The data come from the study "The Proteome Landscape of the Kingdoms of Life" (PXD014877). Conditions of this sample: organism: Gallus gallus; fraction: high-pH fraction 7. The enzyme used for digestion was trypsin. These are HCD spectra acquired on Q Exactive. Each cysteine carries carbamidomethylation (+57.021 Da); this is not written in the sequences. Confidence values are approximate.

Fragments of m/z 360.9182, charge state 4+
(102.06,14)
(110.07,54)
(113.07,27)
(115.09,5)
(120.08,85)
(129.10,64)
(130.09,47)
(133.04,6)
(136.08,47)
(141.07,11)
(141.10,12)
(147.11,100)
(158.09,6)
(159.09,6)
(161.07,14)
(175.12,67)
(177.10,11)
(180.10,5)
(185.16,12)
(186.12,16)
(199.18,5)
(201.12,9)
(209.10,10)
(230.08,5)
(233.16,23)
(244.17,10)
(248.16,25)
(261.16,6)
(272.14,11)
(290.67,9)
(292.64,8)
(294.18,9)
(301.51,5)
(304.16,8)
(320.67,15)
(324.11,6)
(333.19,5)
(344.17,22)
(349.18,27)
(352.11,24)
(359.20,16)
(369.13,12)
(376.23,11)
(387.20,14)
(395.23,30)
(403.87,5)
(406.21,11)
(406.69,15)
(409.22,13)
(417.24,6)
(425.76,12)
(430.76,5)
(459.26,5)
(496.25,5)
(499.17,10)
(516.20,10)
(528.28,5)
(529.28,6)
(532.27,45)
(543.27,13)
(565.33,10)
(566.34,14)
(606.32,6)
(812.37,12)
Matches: {"CAHFIDGPHCVK": "99%"}
Chemical formula: C62H93N19O17S2
Error: -0.1 ppm
Annotation: 147.11 [y1], 120.08 [imm(F)], 129.10 [y1-18], 110.07 [imm(H)], 130.09 [y1-17], 349.18 [y6(2+)], 320.67 [y5(2+)], 406.69 [y7(2+)], 543.27 [y4], 369.13 [b3], 812.37 [y7], 406.21 [y3], 272.14 [y4(2+)], 516.20 [b4], 133.04 [a1], 403.87 [y10(3+)]